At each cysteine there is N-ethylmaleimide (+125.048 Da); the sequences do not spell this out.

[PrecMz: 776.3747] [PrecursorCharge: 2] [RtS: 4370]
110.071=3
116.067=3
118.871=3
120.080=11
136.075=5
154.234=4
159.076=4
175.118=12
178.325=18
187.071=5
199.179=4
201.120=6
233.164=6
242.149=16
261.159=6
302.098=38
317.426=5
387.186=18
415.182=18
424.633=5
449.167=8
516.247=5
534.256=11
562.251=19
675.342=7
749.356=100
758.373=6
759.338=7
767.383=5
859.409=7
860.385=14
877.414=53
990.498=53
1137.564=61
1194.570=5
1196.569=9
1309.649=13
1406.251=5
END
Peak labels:
- 175.118: y1
- 749.356: y6
- 877.414: y7
- 990.498: y8
- 1137.564: y9
- 187.071: b2
- 302.098: b3
- 415.182: b4
- 562.251: b5
- 859.409: y7-H2O
- 860.385: y7-NH3
- 159.076: a2
- 387.186: a4
- 534.256: a5
- 233.164: internal IF-CO
- 242.149: internal IQ
- 261.159: internal IF
- 120.080: imm. F
Sequence: ADDIFIQPFNTDR
Certainty: 0.99
Other possibilities: nothing close
Mods: none
Elemental formula: C69H102N18O23
Mass error: -1.1 ppm
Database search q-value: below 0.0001
Precursor neutral mass: 1550.735 Da

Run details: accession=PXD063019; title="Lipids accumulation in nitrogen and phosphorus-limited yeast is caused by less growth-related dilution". Organisms in this study: Yarrowia lipolytica and Rhodotorula toruloides. The sample: strain: IFO0880; material: cells; method: label-free data-dependent acquisition, Orbitrap Fusion Lumos. Protease: trypsin. Acquired with HCD fragmentation.